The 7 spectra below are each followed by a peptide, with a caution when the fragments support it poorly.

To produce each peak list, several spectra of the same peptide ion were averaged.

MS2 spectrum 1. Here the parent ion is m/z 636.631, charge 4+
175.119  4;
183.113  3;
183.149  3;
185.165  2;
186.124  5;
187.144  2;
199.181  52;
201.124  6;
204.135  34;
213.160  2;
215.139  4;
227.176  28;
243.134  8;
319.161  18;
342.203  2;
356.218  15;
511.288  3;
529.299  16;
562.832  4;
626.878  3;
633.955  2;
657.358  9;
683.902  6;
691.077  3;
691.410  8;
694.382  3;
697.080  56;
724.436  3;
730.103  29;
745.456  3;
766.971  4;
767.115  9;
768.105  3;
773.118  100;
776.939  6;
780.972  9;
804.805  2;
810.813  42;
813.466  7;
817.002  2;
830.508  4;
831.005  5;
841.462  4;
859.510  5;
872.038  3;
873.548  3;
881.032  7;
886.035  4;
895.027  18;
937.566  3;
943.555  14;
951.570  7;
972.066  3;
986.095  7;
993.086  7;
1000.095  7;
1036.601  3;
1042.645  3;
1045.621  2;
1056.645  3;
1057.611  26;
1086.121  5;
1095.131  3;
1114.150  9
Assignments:
204.14  y2+
319.16  y3+
529.30  y5+
657.36  y7+
697.08  y21+++
730.10  y22+++
773.12  y23+++
810.81  y24+++
227.18  b2+
356.22  b3+
1056.65  b21++
186.12  y2-H2O+
511.29  y5-H2O+
1036.60  y21-NH3++
199.18  a2+
187.14  int(TL-CO)
215.14  int(TL)
243.13  int(LE)
342.20  int(LEV)
Best candidate: ILEVPVGRGLLGRVVNTLGAPIDGK
Posterior probability: 90%

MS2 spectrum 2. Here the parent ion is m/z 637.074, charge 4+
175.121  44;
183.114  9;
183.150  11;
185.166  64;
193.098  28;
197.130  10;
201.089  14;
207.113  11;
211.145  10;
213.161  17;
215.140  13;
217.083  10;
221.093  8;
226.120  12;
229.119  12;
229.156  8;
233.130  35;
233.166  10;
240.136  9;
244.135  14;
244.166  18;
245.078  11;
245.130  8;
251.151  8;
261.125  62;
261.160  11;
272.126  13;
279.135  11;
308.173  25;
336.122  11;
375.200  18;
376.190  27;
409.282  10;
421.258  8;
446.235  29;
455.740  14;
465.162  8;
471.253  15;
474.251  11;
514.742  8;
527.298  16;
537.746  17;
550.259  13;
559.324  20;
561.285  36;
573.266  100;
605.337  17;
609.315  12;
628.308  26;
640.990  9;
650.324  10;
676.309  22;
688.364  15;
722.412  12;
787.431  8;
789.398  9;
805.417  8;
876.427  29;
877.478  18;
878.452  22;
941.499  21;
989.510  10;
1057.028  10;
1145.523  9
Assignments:
175.12  y1+
474.25  y4+
561.29  y5+
676.31  y6+
789.40  y7+
876.43  y8+
989.51  y9+
878.45  y15++
1057.03  y18++
213.16  b2+
229.12  y4-NH3++
688.36  b12-H2O++
185.17  a2+
336.12  int(GYD)
465.16  int(GYDE)
Best candidate: IVGYDEIFGRKDYISIDSPMAR
Posterior probability: 90%

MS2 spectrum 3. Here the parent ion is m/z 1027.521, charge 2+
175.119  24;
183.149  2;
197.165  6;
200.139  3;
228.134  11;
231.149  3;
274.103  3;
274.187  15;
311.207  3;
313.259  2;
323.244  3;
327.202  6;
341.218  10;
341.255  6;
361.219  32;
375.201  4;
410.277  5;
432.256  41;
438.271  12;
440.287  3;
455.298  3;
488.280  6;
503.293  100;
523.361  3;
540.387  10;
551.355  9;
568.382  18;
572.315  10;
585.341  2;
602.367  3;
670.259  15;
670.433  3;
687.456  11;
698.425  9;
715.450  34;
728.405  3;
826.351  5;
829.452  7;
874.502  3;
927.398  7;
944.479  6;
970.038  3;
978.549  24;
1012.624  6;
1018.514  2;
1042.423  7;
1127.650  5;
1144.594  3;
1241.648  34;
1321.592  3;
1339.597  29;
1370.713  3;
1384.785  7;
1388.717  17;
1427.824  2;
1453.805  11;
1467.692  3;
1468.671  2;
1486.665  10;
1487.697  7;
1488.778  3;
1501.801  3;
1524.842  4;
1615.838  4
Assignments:
1370.71  y12+
341.22  b4+
1241.65  b13+
1388.72  b14+
1467.69  y13-NH3+
1018.51  parent-H2O++
Best candidate: IVGAQTNAQGSLTFWDAFK
Posterior probability: 60%

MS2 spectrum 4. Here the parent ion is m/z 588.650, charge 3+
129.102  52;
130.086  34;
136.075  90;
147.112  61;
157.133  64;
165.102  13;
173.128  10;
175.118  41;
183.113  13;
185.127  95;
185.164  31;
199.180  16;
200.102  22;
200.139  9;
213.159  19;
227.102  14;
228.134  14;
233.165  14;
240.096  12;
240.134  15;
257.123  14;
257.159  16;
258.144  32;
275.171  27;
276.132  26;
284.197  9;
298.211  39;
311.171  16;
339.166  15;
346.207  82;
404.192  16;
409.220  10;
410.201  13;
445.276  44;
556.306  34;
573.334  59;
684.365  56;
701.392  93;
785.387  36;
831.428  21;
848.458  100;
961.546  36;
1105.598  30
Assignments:
147.11  y1+
275.17  y2+
346.21  y3+
445.28  y4+
573.33  y5+
701.39  y6+
848.46  y7+
961.55  y8+
1105.60  y10+
185.13  b2+
298.21  b3+
129.10  y1-H2O+
130.09  y1-NH3+
257.16  y2-H2O+
258.14  y2-NH3+
556.31  y5-NH3+
684.37  y6-NH3+
831.43  y7-NH3+
785.39  b8-H2O+
157.13  a2+
185.16  int(IV-CO)
200.10  int(AQ)
200.14  int(QV-CO)
213.16  int(IV)
228.13  int(QV)
257.12  int(QQ)
276.13  int(FQ)
284.20  int(AIV)
404.19  int(FQQ)
Best candidate: IAIVN(+0.98)M(+15.99)GSLFQQVAQK
Posterior probability: 99%

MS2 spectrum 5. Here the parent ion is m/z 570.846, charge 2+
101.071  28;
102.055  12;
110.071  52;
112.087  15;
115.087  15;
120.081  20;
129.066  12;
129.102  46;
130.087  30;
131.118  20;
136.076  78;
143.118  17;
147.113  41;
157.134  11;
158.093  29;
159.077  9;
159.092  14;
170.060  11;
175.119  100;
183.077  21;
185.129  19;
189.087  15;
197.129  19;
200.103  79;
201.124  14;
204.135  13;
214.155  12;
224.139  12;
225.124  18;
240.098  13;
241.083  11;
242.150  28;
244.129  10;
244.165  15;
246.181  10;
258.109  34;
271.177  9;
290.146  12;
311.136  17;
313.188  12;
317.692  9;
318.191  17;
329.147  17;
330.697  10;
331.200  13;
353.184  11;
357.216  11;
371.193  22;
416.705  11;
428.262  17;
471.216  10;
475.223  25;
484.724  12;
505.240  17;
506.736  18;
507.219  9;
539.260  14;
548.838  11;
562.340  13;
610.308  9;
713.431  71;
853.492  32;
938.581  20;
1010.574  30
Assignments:
175.12  y1+
713.43  y7+
357.22  y7++
428.26  b4+
853.49  b9+
158.09  y1-NH3+
271.18  y2-NH3+
1010.57  y10-NH3+
143.12  a2+
244.17  a3+
242.15  int(AGI)
112.09  immonium R-NH3
Best candidate: IGTRPTVAGIR
Posterior probability: 90%

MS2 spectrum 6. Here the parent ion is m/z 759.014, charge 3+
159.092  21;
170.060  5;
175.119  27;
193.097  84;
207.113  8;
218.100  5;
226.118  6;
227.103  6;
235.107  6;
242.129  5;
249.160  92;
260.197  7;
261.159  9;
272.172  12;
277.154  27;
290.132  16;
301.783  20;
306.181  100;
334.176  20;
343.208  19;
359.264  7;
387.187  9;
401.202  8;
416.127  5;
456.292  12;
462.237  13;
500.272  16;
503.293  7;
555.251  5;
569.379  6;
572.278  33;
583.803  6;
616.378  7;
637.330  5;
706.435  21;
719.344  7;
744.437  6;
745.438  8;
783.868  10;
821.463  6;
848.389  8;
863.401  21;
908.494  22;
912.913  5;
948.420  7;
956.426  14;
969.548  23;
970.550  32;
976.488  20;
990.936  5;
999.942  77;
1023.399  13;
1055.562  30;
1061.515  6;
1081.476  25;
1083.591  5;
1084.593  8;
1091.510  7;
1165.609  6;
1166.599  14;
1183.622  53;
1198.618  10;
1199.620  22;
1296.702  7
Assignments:
175.12  y1+
572.28  y5+
719.34  y6+
863.40  y8+
976.49  y9+
1091.51  y10+
783.87  y14++
848.39  y15++
912.91  y16++
956.43  y17++
999.94  y18++
1081.48  y19++
277.15  b2+
555.25  y5-NH3+
990.94  y18-H2O++
249.16  a2+
Best candidate: IYSSEEGFRDDIGSFPNGER
Posterior probability: 99%

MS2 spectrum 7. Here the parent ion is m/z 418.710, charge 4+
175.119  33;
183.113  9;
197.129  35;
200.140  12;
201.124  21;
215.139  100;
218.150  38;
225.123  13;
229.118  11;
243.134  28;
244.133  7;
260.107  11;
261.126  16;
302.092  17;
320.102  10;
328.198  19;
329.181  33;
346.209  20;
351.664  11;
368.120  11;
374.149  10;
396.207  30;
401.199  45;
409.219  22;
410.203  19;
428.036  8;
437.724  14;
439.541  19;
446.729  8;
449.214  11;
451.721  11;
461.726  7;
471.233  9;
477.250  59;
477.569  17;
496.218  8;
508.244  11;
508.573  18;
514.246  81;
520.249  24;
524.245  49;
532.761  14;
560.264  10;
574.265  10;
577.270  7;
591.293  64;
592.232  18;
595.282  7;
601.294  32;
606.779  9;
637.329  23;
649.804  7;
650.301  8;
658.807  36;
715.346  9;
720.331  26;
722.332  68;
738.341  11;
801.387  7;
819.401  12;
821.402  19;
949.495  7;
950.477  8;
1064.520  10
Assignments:
218.15  y2+
346.21  y3+
477.25  y4+
591.29  y5+
722.33  y6+
821.40  y7+
949.50  y8+
1064.52  y9+
532.76  y9++
601.29  y10++
401.20  y10+++
658.81  y11++
439.54  y11+++
715.35  y12++
520.25  y13+++
243.13  b2+
200.14  y2-H2O+
201.12  y2-NH3+
328.20  y3-H2O+
329.18  y3-NH3+
574.27  y5-NH3+
524.25  y9-NH3++
649.80  y11-H2O++
650.30  y11-NH3++
225.12  b2-H2O+
215.14  a2+
229.12  int(LD)
244.13  int(DK)
260.11  int(MQ)
368.12  int(DHD)
374.15  int(NMQ)
496.22  int(DHDK)
Best candidate: IELDHDKVMNMQAK
Posterior probability: 99%

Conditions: Sample organism: Escherichia coli. The method of fragmentation was HCD.